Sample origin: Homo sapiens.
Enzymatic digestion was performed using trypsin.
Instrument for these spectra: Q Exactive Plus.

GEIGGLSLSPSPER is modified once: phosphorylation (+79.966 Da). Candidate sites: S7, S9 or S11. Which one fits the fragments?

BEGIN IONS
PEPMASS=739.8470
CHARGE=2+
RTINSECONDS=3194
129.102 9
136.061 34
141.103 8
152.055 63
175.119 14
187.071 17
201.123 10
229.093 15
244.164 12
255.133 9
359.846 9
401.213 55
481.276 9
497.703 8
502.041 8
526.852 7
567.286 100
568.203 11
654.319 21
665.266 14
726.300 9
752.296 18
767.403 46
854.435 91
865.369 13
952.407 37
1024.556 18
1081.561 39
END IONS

Ion evidence (y4 at 568.203 and y5 at 665.266) fits S11, not S9. ion(s): y5 at 665.266, y6 at 752.296 and y7 at 865.369 | fits: S11 | does not fit: S7. With the modification at S11, the peptide reads GEIGGLSLSPS[Phospho]PER.

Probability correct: 99%
Explained peaks:
y1: 175.119
b2: 187.071
int(LS): 201.123
y3: 401.213
y5-H3PO4: 567.286
y4: 568.203
y6-H3PO4: 654.319
y5: 665.266
y6: 752.296
y7-H3PO4: 767.403
y8-H3PO4: 854.435
y7: 865.369
y8: 952.407
y10-H3PO4: 1024.556
y11-H3PO4: 1081.561